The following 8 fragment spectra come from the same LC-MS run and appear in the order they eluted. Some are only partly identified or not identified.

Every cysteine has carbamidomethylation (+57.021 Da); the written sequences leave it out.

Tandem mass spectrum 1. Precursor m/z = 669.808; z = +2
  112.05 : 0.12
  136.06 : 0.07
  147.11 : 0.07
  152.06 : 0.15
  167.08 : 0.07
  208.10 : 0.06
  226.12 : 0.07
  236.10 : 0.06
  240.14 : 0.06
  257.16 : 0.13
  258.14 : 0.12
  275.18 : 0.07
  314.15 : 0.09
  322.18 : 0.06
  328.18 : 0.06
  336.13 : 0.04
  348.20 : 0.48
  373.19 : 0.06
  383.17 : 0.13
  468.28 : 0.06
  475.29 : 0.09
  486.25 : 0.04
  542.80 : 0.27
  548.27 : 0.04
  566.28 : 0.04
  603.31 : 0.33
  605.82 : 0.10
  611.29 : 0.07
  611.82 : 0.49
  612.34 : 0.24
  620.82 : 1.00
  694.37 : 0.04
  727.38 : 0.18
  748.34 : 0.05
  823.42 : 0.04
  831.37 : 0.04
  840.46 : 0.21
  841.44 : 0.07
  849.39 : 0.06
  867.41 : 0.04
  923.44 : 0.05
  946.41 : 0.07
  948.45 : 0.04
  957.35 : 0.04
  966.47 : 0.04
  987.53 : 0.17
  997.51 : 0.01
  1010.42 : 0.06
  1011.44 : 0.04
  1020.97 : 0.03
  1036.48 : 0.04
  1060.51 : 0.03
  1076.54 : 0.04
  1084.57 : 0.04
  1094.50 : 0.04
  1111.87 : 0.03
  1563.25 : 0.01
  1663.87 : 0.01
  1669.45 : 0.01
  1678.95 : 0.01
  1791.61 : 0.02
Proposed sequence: SS[Phospho]PFIDHTVQK
Reliability: tentative, 50%
Runners-up: S[Phospho]SPFIDHTVQK (tentative, 45%)
These differ only in where the modification sits.
Measured neutral mass: 1337.601 Da
Fragment ions for the leading candidate: y1 +K = 147.11; y2 +Q = 275.18; y4 +TV = 475.29; y5 +H = 612.34; y6 +D = 727.38; y7 +I = 840.46; y8 +F = 987.53; y9 +P = 1084.57; y9^2+ = 542.80; y2-H2O = 257.16; y2-NH3 = 258.14; y7-NH3 = 823.42; b8-H3PO4 = 867.41; b9-H3PO4 = 966.47; prec-H3PO4^2+ = 620.82

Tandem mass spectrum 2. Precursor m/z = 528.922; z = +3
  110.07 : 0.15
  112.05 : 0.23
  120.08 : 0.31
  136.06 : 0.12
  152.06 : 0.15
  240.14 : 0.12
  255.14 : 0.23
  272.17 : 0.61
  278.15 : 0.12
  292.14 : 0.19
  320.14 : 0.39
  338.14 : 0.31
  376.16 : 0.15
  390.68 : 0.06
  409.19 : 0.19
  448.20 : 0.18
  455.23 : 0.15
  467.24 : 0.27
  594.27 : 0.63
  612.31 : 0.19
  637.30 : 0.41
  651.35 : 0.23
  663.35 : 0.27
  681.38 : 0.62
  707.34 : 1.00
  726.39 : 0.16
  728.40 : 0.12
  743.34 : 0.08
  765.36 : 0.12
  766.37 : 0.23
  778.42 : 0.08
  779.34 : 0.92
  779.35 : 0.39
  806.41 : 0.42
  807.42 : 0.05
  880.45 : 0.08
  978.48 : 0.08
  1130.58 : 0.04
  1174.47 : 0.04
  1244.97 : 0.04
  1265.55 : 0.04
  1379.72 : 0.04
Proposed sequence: EAHAGQLVPVGSS[Phospho]PR
Reliability: fair, 65%
Runners-up: EAHAGQLVPVGS[Phospho]SPR (speculative, 20%)
These differ only in where the modification sits.
Measured neutral mass: 1583.744 Da
Fragment ions for the leading candidate: y2 +PR = 272.17; y7 = 779.34; b3 +EAH = 338.14; b4 +A = 409.19; b6 +GQ = 594.27; b7 +L = 707.34; b8 +V = 806.41; y2-NH3 = 255.14; y7-H3PO4 = 681.38; b3-H2O = 320.14; b5-H2O = 448.20; immonium H = 110.07

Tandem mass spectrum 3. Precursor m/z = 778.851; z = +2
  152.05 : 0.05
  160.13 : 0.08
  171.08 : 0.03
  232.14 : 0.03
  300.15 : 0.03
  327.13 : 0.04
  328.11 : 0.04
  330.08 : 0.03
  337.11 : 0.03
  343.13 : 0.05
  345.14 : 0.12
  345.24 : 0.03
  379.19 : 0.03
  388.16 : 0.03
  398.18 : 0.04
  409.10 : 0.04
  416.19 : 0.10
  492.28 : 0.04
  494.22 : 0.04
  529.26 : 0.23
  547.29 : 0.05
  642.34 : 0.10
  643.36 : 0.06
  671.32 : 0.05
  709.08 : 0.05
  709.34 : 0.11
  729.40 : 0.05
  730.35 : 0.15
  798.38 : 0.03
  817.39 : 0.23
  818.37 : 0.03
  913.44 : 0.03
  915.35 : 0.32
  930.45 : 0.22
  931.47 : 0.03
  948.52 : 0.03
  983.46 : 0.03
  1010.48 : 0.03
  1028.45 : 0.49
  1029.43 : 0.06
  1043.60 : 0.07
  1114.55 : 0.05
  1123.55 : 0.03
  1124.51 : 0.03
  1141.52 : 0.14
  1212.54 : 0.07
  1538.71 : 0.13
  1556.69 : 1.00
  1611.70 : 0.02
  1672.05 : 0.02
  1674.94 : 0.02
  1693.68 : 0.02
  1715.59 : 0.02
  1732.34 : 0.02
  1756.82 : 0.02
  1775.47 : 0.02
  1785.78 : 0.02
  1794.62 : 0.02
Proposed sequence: TDQAILSNS[Phospho]SDLGR
Reliability: firm, 98%
Share of listed intensity explained: 65%
Measured neutral mass: 1555.687 Da
Fragment ions: y2 +GR = 232.14; y5 +SDL = 547.29; y8 +SNS[Phospho] = 915.35; y9 +L = 1028.45; y10 +I = 1141.52; y11 +A = 1212.54; b3 +TDQ = 345.14; b5 +AI = 529.26; b6 +L = 642.34; y7-H3PO4 = 730.35; y8-H3PO4 = 817.39; y9-H3PO4 = 930.45; y10-NH3 = 1124.51; b3-H2O = 327.13; b3-NH3 = 328.11; prec = 1556.69

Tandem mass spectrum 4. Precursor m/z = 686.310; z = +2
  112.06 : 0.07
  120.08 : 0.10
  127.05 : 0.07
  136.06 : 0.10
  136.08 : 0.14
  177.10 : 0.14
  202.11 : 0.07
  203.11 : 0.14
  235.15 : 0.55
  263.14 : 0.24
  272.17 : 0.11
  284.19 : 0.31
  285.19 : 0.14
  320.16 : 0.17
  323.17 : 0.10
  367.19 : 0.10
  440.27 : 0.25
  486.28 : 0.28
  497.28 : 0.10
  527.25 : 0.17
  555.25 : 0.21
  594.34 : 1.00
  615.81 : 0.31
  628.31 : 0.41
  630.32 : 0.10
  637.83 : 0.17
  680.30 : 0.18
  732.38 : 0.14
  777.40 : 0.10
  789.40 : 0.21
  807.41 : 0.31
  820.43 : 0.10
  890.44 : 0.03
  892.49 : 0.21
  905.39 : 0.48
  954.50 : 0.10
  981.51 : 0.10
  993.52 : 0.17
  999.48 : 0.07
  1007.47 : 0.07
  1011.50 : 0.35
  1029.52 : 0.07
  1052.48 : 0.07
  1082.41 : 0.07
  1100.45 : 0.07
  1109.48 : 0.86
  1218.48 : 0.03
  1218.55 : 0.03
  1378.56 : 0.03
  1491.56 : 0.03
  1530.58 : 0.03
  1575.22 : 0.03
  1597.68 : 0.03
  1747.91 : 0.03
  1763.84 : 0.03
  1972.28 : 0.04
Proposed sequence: YVGFGSS[Phospho]PGPAPR
Reliability: fair, 80%
Runners-up: YVGFGS[Phospho]SPGPAPR (speculative, 20%)
These differ only in where the modification sits.
Measured neutral mass: 1370.605 Da
Fragment ions for the leading candidate: y2 +PR = 272.17; y4 +PA = 440.27; y5 +G = 497.28; y6 +P = 594.34; y9 +GSS[Phospho] = 905.39; y11 +GF = 1109.48; y11^2+ = 555.25; b2 +YV = 263.14; b3 +G = 320.16; b11 = 1100.45; y9-H3PO4 = 807.41; y10-H3PO4 = 954.50; y11-H3PO4 = 1011.50; b7-H3PO4 = 680.30; a2 = 235.15; immonium F = 120.08

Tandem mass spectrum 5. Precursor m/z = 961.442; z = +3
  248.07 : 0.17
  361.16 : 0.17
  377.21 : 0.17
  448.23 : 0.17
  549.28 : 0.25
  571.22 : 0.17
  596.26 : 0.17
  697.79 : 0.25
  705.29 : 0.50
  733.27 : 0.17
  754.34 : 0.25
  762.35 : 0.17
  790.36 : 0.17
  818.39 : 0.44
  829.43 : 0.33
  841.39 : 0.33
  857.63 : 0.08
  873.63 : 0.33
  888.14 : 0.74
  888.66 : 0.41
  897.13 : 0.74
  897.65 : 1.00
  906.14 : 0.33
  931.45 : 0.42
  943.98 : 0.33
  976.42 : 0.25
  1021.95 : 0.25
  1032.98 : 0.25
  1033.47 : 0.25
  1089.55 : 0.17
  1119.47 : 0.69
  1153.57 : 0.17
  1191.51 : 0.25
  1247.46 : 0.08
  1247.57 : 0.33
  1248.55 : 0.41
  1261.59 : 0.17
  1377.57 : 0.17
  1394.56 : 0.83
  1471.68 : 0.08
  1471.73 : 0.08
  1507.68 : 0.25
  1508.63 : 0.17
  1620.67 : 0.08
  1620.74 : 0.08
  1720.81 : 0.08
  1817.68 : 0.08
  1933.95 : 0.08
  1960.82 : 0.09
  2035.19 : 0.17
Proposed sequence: SCISEGAIIEDSLLM[Oxidation]GADYYETATEK
Reliability: good, 90%
Share of listed intensity explained: 40%
Measured neutral mass: 2881.304 Da
Fragment ions: y5 = 549.28; y7 +YE = 841.39; y9 +DY = 1119.47; y12 +M[Oxidation]GA = 1394.56; y12^2+ = 697.79; y13 +L = 1507.68; y13^2+ = 754.34; y14 +L = 1620.74; y17^2+ +EDS = 976.42; y18^2+ +I = 1032.98; y23^2+ = 1261.59; b2 +SC = 248.07; b3 +I = 361.16; b7 = 705.29; b8 +I = 818.39; b9 +I = 931.45; y12-NH3 = 1377.57

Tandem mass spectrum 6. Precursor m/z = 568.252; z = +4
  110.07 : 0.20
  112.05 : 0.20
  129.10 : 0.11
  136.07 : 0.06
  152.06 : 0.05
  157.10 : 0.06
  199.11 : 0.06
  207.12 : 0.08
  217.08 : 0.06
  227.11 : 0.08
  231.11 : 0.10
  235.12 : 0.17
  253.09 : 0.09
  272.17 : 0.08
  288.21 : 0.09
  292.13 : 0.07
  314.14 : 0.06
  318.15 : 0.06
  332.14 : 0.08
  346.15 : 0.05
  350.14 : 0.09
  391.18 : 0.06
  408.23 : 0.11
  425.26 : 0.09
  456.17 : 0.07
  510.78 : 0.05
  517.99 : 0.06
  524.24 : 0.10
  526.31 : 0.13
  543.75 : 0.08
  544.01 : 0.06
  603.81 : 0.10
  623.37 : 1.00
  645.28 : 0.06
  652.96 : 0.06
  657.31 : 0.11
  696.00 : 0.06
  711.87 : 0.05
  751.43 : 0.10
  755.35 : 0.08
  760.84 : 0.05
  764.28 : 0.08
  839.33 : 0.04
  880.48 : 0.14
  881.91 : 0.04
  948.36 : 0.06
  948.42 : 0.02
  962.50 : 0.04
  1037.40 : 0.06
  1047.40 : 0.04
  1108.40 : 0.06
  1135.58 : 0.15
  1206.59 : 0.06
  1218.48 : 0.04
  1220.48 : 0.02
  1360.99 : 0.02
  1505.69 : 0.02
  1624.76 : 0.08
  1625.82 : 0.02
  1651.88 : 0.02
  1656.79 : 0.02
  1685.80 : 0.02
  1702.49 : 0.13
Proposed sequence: SPEPHDSSEADS[Phospho]AEKPTHIR
Reliability: firm, 98%
Share of listed intensity explained: 51%
Measured neutral mass: 2268.979 Da
Fragment ions: y2 +IR = 288.21; y3 +H = 425.26; y4 +T = 526.31; y5 +P = 623.37; y7 +EK = 880.48; y13^2+ = 760.84; y17^3+ = 652.96; b3 +SPE = 314.14; b6^2+ +PHD = 332.14; b10 = 1037.40; y3-NH3 = 408.23; y9-H3PO4^2+ = 510.78; y10-H3PO4 = 1135.58; y11-H3PO4^2+ = 603.81; y15-H3PO4 = 1624.76; b9-H2O = 948.36; prec-H3PO4^4+ = 543.75; int PT = 199.11; int PH = 235.12; immonium H = 110.07

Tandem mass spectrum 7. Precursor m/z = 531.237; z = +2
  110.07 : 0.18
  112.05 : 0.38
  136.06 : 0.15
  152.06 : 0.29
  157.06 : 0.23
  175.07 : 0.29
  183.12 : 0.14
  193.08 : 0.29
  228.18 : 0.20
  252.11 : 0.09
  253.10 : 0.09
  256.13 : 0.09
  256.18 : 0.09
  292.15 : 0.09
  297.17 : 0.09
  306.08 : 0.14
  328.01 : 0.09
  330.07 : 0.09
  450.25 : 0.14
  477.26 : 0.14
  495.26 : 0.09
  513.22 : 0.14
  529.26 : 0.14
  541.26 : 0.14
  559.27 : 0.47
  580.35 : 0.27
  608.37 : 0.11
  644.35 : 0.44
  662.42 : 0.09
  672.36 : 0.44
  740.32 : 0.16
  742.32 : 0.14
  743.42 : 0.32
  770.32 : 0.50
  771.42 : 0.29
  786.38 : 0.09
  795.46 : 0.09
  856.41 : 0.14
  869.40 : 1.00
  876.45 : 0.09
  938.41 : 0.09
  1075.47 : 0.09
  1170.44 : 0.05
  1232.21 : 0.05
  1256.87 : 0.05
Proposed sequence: RVM[Oxidation]S[Phospho]SLVSS
Reliability: tentative, 55%
Runners-up: RVM[Oxidation]SS[Phospho]LVSS (tentative, 40%)
These differ only in where the modification sits.
Measured neutral mass: 1060.459 Da
Fragment ions for the leading candidate: y2 +SS = 193.08; y3 +V = 292.15; b2 +RV = 256.18; b6 = 770.32; b7 +V = 869.40; y2-H2O = 175.07; b5-H3PO4 = 559.27; b6-H3PO4 = 672.36; b7-H3PO4 = 771.42; b8-H2O = 938.41; a2 = 228.18

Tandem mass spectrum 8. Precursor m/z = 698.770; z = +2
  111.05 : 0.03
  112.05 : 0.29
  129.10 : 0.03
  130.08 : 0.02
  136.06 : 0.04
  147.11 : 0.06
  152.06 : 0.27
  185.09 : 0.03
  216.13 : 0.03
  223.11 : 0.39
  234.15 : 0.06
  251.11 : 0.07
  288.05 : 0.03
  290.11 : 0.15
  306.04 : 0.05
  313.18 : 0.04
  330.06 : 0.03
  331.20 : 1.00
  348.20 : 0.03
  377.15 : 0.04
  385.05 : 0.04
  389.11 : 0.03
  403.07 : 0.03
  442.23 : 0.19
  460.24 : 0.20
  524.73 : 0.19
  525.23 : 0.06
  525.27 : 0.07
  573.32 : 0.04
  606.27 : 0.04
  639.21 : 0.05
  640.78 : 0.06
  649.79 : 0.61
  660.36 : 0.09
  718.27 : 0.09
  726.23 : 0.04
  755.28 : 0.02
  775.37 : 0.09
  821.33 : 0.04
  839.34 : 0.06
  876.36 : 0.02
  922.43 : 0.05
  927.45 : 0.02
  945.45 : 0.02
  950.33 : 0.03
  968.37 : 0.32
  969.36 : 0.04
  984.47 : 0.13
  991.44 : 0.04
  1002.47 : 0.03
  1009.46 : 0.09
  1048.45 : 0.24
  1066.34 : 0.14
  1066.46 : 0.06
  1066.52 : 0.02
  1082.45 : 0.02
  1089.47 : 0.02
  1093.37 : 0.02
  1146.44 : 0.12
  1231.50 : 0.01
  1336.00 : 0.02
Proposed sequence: SYGS[Phospho]M[Oxidation]DSLEPSK
Reliability: firm, 98%
Share of listed intensity explained: 71%
Measured neutral mass: 1395.525 Da
Fragment ions: y1 +K = 147.11; y2 +S = 234.15; y3 +P = 331.20; y4 +E = 460.24; y5 +L = 573.32; y6 +S = 660.36; y7 +D = 775.37; y8 +M[Oxidation] = 922.43; y10 +GS[Phospho] = 1146.44; b2 +SY = 251.11; b9 = 1066.34; y1-NH3 = 130.08; y2-H2O = 216.13; y4-H2O = 442.23; y9-H3PO4 = 991.44; y10-H3PO4 = 1048.45; y10-CH4SO = 1082.45; y10-H3PO4^2+ = 524.73; y11-H3PO4^2+ = 606.27; b3-H2O = 290.11; b4-H3PO4 = 377.15; b6-H3PO4 = 639.21; b7-H3PO4 = 726.23; b8-H3PO4 = 839.34; b9-H3PO4 = 968.37; a2 = 223.11; prec-H3PO4^2+ = 649.79

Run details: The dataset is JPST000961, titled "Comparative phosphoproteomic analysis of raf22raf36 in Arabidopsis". This sample is of Arabidopsis thaliana origin. The study examines how the Raf-like kinases Raf36 and Raf22, which act downstream of SnRK2 kinases, shape abscisic acid (ABA) signalling in Arabidopsis. Phosphoproteomes of wild-type and raf22raf36-1 double mutant plants were compared to find proteins phosphorylated downstream of these kinases. Proteins were digested with trypsin. The instrument used was TripleTOF 5600.